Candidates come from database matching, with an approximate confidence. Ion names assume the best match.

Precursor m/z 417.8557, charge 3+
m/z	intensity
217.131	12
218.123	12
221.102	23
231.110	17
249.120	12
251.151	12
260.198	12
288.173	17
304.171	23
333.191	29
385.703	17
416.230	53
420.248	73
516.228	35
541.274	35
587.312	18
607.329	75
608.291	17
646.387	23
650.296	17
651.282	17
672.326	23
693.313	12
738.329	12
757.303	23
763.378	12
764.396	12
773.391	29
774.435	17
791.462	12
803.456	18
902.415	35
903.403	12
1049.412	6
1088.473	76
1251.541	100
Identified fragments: 333.191: y2 +WK; 672.326: y5 +MHA; 773.391: y6 +T; 902.415: y7 +E; 516.228: y8^2+ +E; 1088.473: y9 +G; 1251.541: precursor
Interpretation: YGEETMHAWK - secure, 99%
Theoretical neutral mass: 1250.5390 Da
Share of listed intensity explained: 35%
Backbone bonds with an ion: 6 of 9
Precursor neutral mass: 1250.545 Da

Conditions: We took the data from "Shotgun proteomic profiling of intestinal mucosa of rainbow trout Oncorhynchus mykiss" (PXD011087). Species of origin: Oncorhynchus mykiss. Conditions of this sample: material: posterior intestinal mucosa; treatment: mock exposure (sterile tryptic soya broth); time: 3 days post exposure; extract: FASP tryptic digest. The peptides come from proteins digested with trypsin. Instrument for these spectra: TripleTOF 5600.